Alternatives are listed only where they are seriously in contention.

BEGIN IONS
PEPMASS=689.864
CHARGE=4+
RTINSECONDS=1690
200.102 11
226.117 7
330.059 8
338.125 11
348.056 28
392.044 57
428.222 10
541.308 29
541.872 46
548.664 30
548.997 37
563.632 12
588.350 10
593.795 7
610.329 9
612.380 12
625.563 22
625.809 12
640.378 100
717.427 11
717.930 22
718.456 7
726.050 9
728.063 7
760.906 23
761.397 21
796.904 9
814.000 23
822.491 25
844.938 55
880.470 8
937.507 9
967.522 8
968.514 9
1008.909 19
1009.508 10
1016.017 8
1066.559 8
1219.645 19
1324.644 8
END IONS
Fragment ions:
  880.47 y6
  1009.51 y7 +E
  1219.65 y9 +PL
  610.33 y9^2
  760.91 y12^2 +GPF
  844.94 y14^2 +PA
  563.63 y14^3
  428.22 b4
  541.31 b5 +I
  640.38 b6 +V
  967.52 b9 +PTE
  612.38 a6
  226.12 PAG internal
Rank 1: ARAEIVPTETPAGPFPLEVWRYEK 0.90
Modified residues: none
Molecular formula: C128H194N32O36
Calculated mass: 2755.4334 Da
Share of listed intensity explained: 39%
Bonds covered: 9 of 23
Source protein: Acetyltransferase, GNAT family (CCNA_00859, A0A0H3C7Z7)

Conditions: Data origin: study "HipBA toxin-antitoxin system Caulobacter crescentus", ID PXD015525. The analysed material came from Caulobacter vibrioides NA1000. Sample details: strain: NA1000; material: cells; genotype: wild type; time: exponential phase; medium: PYE; extract: SCX fraction, IMAC phosphopeptide enrichment. Peptides were produced with trypsin as the protease. For these measurements the instrument was Q Exactive and fragmentation was done by HCD.